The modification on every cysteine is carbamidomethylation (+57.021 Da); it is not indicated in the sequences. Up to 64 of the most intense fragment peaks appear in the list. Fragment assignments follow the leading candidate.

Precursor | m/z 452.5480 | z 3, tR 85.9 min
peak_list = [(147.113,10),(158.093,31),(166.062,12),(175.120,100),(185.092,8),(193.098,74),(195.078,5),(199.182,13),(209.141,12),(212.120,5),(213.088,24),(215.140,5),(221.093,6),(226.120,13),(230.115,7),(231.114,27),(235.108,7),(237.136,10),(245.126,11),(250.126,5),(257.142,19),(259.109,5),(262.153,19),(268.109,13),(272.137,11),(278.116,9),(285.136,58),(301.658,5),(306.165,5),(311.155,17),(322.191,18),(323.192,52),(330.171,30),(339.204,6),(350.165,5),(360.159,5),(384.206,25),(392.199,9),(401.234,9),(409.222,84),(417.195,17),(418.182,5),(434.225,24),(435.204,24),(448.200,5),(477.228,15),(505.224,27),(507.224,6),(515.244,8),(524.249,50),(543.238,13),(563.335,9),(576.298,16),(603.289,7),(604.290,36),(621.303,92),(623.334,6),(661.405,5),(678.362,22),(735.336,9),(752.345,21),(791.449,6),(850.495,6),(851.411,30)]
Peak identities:
m/z 175.120: y1 +R
m/z 262.153: y2 +S
m/z 409.222: y3 +F
m/z 524.249: y4 +D
m/z 621.303: y5 +P
m/z 311.155: y5 2+
m/z 752.345: y6 +M
m/z 851.411: y7 +V
m/z 221.093: b2 +GY
m/z 505.224: b4 +FH
m/z 604.290: b5 +V
m/z 735.336: b6 +M
m/z 158.093: y1-NH3
m/z 245.126: y2-NH3
m/z 392.199: y3-NH3
m/z 507.224: y4-NH3
m/z 603.289: y5-H2O
m/z 193.098: a2
m/z 477.228: a4
m/z 576.298: a5
m/z 185.092: int. PD-CO
m/z 209.141: int. HV-CO
m/z 213.088: int. PD
m/z 235.108: int. FS
m/z 237.136: int. HV
m/z 257.142: int. FH-CO
m/z 285.136: int. FH
m/z 360.159: int. PDF
m/z 384.206: int. FHV
m/z 448.200: int. YFH
m/z 515.244: int. FHVM
Possible peptides:
1. GYFHVMPDFSR: 99%
Mods: none
Calculated mass: 1354.6128 Da
Intensity explained: 67%
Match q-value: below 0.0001
From protein: DUF1907 domain-containing protein (101745847, A0A8R2QUA0)
Position in protein: 249-259
Precursor neutral mass: 1354.622 Da
Stretches of unproven order: G1-Y2, F3-H4

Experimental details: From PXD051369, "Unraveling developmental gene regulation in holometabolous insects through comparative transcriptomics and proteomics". The sample is from Bombyx mori. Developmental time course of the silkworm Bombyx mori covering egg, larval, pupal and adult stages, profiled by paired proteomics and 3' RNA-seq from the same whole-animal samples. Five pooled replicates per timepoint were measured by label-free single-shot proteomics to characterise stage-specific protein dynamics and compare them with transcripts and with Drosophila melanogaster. Sample conditions: material: whole animal; time: egg, freshly laid (white); stage: egg. Proteolytic enzyme: trypsin. The mass spectrometer used was Orbitrap Exploris 480, with HCD as the fragmentation method.